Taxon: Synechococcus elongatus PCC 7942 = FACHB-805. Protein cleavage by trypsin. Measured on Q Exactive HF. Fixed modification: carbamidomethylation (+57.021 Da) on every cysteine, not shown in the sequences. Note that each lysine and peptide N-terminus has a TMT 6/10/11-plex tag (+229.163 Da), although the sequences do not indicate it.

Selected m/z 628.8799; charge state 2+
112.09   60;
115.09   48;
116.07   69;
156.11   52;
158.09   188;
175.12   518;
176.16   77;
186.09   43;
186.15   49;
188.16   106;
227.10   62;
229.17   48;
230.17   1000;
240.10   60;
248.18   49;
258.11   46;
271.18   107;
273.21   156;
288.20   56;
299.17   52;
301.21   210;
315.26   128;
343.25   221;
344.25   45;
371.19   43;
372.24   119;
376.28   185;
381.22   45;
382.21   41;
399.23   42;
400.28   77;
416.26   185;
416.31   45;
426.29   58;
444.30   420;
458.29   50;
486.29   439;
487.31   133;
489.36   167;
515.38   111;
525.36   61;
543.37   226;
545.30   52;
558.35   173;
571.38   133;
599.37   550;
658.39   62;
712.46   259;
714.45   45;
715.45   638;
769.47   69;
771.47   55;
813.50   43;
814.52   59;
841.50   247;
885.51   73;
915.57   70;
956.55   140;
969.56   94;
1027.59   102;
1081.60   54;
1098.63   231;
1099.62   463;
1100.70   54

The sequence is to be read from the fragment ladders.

The 2+ precursor at m/z 628.8799 corresponds to a neutral mass of 1255.745 Da.

The y series is read from the C-terminus and starts from water plus a proton (19.018):
y1 175.12: +156.10 = R
y2 288.20: +113.08 = L/I
y3 416.26: +128.06 = Q
y4 545.30: +129.04 = E
y5 658.39: +113.09 = L/I
y6 771.47: +113.08 = L/I
y7 885.51: +114.04 = N
y8 956.55: +71.04 = A
From the final y ion to the full peptide (MH+): 300.20 = A with the terminal +229.16

From a start of one proton (1.007), the b ions read from the N-terminal end:
b1 301.21: +300.20 = A with the terminal +229.16
b2 372.24: +71.03 = A
b3 486.29: +114.05 = N
b4 599.37: +113.08 = L/I
b5 712.46: +113.09 = L/I
b6 841.50: +129.04 = E
b7 969.56: +128.06 = Q
From the last b ion to the whole peptide (MH+, less water): 269.18 = a gap that could be L/I + R

The peptide comes out as AANLLEQLR, calculated mass 1255.745 Da. These steps cannot tell L from I.

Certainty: near certain
Labelled peaks:
175.12 → y1+
288.20 → y2+
416.26 → y3+
545.30 → y4+
658.39 → y5+
771.47 → y6+
885.51 → y7+
956.55 → y8+
301.21 → b1+
372.24 → b2+
486.29 → b3+
599.37 → b4+
712.46 → b5+
841.50 → b6+
969.56 → b7+
158.09 → y1-NH3+
271.18 → y2-NH3+
399.23 → y3-NH3+
273.21 → a1+
344.25 → a2+
458.29 → a3+
571.38 → a4+
813.50 → a6+
299.17 → int. ANL
371.19 → int. LEQ
112.09 → imm(R-NH3)
230.17 → tag ion
Another precursor seems to contribute: LTVPEIK (2+, m/z 629.41): y1+ 376.28, b2+ 444.30, y2+ 489.36, b3+ 543.37, y4+ 715.45, b5+ 769.47, y5+ 814.52, y6+ 915.57